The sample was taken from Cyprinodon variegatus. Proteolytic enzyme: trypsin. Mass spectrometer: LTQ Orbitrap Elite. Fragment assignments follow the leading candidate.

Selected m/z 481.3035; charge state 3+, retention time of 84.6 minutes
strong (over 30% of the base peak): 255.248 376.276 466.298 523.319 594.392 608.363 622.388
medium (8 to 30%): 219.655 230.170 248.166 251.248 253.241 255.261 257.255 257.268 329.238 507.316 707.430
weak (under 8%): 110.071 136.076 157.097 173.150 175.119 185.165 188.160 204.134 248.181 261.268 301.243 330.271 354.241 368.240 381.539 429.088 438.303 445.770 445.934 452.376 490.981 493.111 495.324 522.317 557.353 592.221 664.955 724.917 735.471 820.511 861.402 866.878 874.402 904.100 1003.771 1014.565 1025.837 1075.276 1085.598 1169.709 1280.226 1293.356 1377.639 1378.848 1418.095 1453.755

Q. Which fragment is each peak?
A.
imm(H): 110.071
int. GV: 157.097
cleaved tag: 230.170
a(1): 301.243
b(1): 329.238
b(5)^2+: 368.240
y(1): 376.276
a(2): 438.303
b(2): 466.298
a(3): 495.324
y(2): 507.316
b(3): 523.319
a(4): 594.392
y(3): 608.363
b(4): 622.388
y(4): 707.430
b(5): 735.471
y(5): 820.511

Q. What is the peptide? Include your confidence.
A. [TMT6plex]-VHGVIVTMK[TMT6plex]
Confidence: 99%
Other contenders: none close

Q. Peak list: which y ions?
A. y1, y2, y3, y4 and y5.

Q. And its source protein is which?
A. Phenazine biosynthesis like protein domain containing (A0A3Q2CSM0), residues 193 to 201; it is shared, with other genes numbering 1.

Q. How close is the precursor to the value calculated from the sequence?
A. Against the calculated m/z of 481.3037, the error is -0.4 ppm.

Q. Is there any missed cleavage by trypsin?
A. No, none.